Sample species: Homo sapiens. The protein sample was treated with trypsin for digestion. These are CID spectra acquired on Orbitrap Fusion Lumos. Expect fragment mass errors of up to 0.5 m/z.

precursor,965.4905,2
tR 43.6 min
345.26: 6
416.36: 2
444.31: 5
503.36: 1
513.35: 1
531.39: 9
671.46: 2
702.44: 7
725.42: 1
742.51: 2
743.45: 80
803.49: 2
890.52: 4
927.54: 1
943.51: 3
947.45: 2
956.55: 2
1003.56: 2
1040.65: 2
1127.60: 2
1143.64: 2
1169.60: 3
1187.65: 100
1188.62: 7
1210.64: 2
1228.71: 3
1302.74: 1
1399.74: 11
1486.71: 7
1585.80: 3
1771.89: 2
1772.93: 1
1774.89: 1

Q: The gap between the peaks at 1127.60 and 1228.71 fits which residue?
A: Gap 101.11: threonine (T), residue mass 101.05.

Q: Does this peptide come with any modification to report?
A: Yes, it carries a TMT 6/10/11-plex tag on the N-terminus.

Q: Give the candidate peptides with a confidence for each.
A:
1. [TMT6plex]-DVSPDPSLSTPGSAGSAR (99%)

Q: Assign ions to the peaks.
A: b1 at 345.26, a2 at 416.36, a3 at 503.36, b3-H2O at 513.35, b3 at 531.39, y8 at 702.44, b5-H2O at 725.42, b5 at 743.45, y9 at 803.49, y10 at 890.52, b7 at 927.54, b8 at 1040.65, b9 at 1127.60, y13-H2O at 1169.60, y13 at 1187.65, y13 M+1 at 1188.62, b10-H2O at 1210.64, b10 at 1228.71, y14 at 1302.74, y15 at 1399.74, y16 at 1486.71, y17 at 1585.80

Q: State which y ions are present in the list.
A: y8, y9, y10, y13, y14, y15, y16 and y17.

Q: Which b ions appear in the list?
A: b1, b3, b5, b7, b8, b9 and b10.

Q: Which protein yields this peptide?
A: Trans-acting T-cell-specific transcription factor GATA-3 (GATA3, P23771), residues 160 to 177.